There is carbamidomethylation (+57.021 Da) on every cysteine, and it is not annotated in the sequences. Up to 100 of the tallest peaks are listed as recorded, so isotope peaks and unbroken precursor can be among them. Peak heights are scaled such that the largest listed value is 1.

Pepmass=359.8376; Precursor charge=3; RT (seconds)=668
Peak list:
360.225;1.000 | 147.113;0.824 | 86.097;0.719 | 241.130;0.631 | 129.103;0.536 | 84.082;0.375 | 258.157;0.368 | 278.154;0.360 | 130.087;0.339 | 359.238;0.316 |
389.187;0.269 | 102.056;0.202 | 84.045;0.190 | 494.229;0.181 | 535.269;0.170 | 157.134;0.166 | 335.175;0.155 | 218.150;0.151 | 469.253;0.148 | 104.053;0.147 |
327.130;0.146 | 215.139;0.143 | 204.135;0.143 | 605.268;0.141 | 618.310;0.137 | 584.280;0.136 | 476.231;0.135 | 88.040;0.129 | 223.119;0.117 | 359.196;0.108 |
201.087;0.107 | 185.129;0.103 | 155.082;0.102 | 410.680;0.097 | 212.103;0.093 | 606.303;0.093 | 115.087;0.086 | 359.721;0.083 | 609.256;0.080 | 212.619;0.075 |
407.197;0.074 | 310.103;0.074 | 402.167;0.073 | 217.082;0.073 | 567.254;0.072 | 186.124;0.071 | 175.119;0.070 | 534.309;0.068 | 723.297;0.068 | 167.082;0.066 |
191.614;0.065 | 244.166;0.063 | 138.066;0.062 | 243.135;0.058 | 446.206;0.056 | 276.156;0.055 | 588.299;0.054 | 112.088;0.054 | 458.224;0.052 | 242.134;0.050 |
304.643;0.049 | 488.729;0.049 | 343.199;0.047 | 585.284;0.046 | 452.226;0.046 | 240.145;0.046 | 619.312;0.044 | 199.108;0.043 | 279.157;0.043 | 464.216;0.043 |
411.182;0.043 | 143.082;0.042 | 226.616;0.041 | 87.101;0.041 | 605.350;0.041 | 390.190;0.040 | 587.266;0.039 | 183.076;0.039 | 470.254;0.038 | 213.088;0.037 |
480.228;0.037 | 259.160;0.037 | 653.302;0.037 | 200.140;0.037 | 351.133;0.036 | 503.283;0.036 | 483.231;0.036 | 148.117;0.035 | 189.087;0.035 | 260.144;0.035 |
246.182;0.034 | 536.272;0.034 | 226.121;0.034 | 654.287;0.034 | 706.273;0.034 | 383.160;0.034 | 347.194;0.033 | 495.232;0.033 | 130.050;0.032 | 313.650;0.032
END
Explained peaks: 147.113 -> y1 +K, 278.154 -> y2 +M, 407.197 -> y3 +E, 494.229 -> y4 +S, 609.256 -> y5 +D, 723.297 -> y6 +N, 410.680 -> y7++ +P, 488.729 -> y8++ +R, 258.157 -> b2 +TR, 469.253 -> b4 +PN, 584.280 -> b5 +D, 129.103 -> y1-H2O, 130.087 -> y1-NH3, 260.144 -> y2-H2O, 389.187 -> y3-H2O, 706.273 -> y6-NH3, 402.167 -> y7-NH3++, 240.145 -> b2-H2O, 241.130 -> b2-NH3, 452.226 -> b4-NH3, 226.616 -> b4-NH3++, 567.254 -> b5-NH3, 653.302 -> b6-H2O, 654.287 -> b6-NH3, 327.130 -> internal-PND, 483.231 -> internal-RPND, 84.045 -> E-H2O immonium, 84.082 -> K-NH3 immonium, 88.040 -> D immonium, 102.056 -> E immonium, 104.053 -> M immonium, 112.088 -> R-NH3 immonium, 148.117 -> y1 isotope, 242.134 -> b2-NH3 isotope, 259.160 -> b2 isotope, 279.157 -> y2 isotope, 390.190 -> y3-H2O isotope, 411.182 -> y7++ isotope, 470.254 -> b4 isotope, 495.232 -> y4 isotope, 585.284 -> b5 isotope
Best candidate: TRPNDSEMK
ID confidence: confident
Formula: C42H72N14O17S | Calculated monoisotopic mass: 1076.4921 Da | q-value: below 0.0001 | Organism: Mus musculus | Residues whose order the peaks leave open: none

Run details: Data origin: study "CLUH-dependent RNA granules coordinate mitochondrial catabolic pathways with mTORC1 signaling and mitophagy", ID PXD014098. The sample originates from Mus musculus. Recorded for this sample: material: primary hepatocytes; genotype: liver-specific Cluh knockout. Peptides were generated by digestion with trypsin. The fragmentation method was HCD, and the measurements were made on Q Exactive.